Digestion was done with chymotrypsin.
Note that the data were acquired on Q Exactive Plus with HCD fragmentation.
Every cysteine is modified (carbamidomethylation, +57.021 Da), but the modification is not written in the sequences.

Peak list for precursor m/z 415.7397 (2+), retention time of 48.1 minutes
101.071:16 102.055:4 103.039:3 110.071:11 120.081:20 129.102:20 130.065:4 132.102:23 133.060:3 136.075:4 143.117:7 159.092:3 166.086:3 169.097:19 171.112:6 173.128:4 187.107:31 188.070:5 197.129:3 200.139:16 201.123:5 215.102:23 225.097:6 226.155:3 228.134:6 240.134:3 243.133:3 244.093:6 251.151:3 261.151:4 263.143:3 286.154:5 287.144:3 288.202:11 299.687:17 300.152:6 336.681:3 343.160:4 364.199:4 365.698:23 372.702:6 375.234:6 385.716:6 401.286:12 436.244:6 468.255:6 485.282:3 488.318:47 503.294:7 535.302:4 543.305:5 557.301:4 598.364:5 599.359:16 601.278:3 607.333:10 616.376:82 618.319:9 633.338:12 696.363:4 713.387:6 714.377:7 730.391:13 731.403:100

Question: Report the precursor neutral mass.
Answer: The calculation (m/z − 1.00728) × 2 returns 829.465 Da.

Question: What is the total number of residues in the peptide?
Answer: Peptide length = 7 residues.

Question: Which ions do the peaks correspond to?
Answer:
y1: 132.102
y2: 288.202
y3: 401.286
y4: 488.318
y5: 616.376
y6: 731.403
b2: 215.102
b3: 343.160
y5-H2O: 598.364
y5-H2O^2: 299.687
y6-H2O: 713.387
y6-NH3: 714.377
a2: 187.107
internal SL-CO: 173.128
internal SL: 201.123
internal DQ: 244.093
internal QSLR: 485.282
Imm-Q: 101.071

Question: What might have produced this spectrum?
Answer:
1. VDQSLRL | near certain, 99%

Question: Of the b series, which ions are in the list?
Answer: b2 and b3.

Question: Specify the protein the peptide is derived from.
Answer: Thy-1 membrane glycoprotein (THY1, P04216), residues 30 to 36.

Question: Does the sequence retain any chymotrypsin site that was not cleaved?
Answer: 1 in total, after L5.

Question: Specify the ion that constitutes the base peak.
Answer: The signal at m/z 731.403 is annotated y6: the last 6 residues (DQSLRL), charge 1+.